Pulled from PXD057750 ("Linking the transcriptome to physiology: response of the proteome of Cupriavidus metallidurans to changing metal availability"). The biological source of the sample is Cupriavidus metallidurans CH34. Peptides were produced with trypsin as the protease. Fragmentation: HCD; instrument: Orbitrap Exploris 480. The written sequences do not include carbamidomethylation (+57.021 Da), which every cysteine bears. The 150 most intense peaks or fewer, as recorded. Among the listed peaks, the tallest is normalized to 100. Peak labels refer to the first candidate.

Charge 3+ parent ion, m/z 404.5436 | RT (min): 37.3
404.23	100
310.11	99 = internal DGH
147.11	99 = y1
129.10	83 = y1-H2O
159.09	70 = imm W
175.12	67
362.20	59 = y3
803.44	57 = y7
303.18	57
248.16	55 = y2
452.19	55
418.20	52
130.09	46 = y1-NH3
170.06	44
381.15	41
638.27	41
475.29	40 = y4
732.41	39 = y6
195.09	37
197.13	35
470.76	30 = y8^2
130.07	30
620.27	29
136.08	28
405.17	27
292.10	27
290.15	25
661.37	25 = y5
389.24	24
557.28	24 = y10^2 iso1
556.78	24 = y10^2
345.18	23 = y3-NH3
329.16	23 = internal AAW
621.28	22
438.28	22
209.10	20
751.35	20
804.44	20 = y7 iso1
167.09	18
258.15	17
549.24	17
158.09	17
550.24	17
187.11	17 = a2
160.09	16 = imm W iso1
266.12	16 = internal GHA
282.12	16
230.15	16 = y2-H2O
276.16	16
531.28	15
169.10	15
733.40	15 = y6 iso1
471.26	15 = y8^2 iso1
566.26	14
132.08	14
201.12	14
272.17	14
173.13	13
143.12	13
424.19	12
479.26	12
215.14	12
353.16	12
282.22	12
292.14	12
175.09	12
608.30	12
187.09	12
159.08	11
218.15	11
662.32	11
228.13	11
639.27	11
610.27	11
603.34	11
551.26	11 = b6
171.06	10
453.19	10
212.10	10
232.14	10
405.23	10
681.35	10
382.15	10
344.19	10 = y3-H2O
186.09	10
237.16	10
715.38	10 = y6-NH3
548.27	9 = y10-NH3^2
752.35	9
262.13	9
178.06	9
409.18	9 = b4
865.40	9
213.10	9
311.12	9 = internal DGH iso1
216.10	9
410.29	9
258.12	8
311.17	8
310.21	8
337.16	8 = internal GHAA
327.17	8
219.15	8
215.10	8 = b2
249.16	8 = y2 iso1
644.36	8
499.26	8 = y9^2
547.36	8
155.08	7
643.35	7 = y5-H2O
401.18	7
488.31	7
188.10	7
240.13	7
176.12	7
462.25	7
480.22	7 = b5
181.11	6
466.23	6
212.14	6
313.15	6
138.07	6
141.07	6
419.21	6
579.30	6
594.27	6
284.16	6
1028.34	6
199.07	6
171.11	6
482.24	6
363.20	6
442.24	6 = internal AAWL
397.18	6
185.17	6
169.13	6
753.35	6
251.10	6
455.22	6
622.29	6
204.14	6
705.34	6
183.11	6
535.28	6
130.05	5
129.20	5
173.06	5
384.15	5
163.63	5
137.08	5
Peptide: VDGHAAWLNTK
Estimated confidence: high, 99%
Formula: C54H82N16O16; Matched intensity: 38%; Cleavages seen: 10 of 10; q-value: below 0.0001; Protein: Metal-dependent amidohydrolase with the TIM-barrel fold (Rmet_4653, Q1LEB1); Protein positions: 164-174; Taxon: Cupriavidus metallidurans; Order not shown by the fragments: none